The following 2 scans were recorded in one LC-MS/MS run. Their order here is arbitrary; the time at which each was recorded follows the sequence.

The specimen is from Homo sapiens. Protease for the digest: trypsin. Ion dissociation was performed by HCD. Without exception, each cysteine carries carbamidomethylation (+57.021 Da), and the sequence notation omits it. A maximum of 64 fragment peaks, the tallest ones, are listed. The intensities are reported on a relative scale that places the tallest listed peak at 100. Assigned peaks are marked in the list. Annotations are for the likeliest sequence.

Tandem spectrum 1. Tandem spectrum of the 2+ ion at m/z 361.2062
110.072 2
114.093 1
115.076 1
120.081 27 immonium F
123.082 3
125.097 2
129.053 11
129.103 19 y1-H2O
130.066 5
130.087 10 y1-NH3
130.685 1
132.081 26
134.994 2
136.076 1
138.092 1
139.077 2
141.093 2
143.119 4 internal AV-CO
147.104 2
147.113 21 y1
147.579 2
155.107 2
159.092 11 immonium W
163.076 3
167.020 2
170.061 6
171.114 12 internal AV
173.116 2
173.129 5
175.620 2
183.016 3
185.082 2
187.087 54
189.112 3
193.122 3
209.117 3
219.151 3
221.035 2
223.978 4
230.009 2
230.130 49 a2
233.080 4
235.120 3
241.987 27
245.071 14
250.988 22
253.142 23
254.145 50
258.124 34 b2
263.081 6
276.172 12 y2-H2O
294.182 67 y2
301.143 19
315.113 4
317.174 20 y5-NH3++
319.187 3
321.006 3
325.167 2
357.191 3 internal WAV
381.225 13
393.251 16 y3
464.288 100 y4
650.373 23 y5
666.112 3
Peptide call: AWAVFK (secure, 98%)
RT: 33.4 min

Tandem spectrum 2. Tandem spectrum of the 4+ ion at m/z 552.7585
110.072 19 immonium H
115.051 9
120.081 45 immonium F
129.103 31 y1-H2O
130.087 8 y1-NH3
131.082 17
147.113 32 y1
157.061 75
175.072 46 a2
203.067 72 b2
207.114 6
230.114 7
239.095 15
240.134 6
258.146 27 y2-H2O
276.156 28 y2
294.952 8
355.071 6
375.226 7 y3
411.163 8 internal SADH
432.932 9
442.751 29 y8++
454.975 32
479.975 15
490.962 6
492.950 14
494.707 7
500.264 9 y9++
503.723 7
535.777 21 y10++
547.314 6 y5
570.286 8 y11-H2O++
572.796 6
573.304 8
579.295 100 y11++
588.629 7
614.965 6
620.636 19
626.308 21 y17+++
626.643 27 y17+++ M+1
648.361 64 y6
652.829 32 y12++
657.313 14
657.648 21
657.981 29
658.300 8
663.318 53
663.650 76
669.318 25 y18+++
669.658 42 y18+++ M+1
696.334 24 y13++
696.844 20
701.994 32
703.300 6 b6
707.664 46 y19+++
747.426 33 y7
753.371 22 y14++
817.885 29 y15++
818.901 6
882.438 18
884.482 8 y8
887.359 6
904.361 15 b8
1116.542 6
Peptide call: SDENKENSFSADHVTTAVEK (secure, 99%)
RT: 26.2 min